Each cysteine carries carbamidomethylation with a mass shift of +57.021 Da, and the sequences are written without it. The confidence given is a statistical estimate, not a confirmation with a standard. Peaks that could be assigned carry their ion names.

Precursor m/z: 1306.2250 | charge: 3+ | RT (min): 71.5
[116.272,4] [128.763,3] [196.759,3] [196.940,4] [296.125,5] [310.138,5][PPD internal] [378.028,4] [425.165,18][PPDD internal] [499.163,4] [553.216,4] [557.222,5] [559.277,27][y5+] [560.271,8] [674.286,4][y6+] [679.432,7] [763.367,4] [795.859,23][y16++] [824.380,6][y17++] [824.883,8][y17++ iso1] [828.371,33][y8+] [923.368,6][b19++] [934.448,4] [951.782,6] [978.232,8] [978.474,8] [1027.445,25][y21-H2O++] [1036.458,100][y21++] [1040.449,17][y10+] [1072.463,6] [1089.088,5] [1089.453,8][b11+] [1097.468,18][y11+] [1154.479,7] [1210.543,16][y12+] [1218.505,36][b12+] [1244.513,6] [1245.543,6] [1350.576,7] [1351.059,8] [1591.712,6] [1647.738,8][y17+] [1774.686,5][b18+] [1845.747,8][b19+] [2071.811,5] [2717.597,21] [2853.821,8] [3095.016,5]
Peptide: EELRGGGGDM(ox)AEPSEAGDAPPDDGPPGELGPDGPDGPEEK, 0.90
Modifications: oxidation on M10 | Chemical formula: C160H242N44O69S | Share of listed intensity explained: 68% | Backbone bonds with an ion: 12 of 39 | From protein: U1 small nuclear ribonucleoprotein 70 kDa (SNRNP70, P08621) | Location: 307-346 | Taxon: Homo sapiens

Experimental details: The sample comes from Homo sapiens. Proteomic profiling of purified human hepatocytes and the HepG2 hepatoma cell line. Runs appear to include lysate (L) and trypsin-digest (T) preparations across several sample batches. The sample: method: Q Exactive, LC-MS/MS. The enzyme used for digestion was trypsin. Fragmentation type: HCD.